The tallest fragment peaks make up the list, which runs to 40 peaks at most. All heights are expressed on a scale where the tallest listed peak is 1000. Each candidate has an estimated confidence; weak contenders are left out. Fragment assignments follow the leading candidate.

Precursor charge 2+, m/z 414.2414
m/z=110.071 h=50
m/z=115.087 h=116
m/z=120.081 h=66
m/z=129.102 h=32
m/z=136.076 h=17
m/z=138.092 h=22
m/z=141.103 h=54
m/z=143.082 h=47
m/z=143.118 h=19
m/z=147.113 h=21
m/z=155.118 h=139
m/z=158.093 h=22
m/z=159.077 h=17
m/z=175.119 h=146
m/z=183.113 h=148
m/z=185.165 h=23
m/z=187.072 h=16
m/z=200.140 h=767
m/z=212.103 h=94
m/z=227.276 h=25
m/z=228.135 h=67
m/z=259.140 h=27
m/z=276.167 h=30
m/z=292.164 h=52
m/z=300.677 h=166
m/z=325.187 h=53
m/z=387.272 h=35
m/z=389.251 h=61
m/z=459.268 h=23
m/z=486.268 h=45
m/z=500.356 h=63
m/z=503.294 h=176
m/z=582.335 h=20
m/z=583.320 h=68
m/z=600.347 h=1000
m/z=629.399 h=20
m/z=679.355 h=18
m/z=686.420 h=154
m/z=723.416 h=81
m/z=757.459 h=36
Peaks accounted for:
158.093,y(1)-NH3
175.119,y(1)
200.140,a(2)
212.103,int. PN
228.135,b(2)
259.140,y(2)-NH3
276.167,y(2)
292.164,y(5)-NH3++
300.677,y(5)++
325.187,b(3)
389.251,y(3)
486.268,y(4)-NH3
503.294,y(4)
582.335,y(5)-H2O
583.320,y(5)-NH3
600.347,y(5)
Matches:
1) NLPNLTR (prob. 99%)
PTMs: none
Intensity explained: 69%
Cleavages seen: 5 of 6
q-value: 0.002
Residues the ladder does not order: N1-L2

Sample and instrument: Digestion of the proteins employed trypsin. How were the ions fragmented? By HCD.